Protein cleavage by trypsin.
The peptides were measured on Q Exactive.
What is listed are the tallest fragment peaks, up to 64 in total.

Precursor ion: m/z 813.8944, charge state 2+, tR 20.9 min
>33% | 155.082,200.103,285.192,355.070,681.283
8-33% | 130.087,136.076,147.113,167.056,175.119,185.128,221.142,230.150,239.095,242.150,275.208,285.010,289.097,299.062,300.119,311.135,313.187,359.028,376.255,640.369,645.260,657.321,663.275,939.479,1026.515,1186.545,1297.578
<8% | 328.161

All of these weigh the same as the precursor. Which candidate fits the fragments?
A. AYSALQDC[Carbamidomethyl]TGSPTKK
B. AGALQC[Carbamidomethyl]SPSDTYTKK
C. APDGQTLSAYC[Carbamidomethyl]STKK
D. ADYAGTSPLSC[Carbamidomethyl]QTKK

Choice B (AGALQC[Carbamidomethyl]SPSDTYTKK).

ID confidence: 0.99
Interpreted peaks: 147.113 (y1+); 275.208 (y2+); 376.255 (y3+); 640.369 (y5+); 939.479 (y8+); 1026.515 (y9+); 1186.545 (y10+); 200.103 (b3+); 313.187 (b4+); 130.087 (y1-NH3+); 1297.578 (y11-NH3+); 285.192 (a4+); 185.128 (internal AL); 230.150 (internal TK); 242.150 (internal LQ); 289.097 (internal QC[Carbamidomethyl]); 300.119 (internal PSD); 136.076 (imm(Y))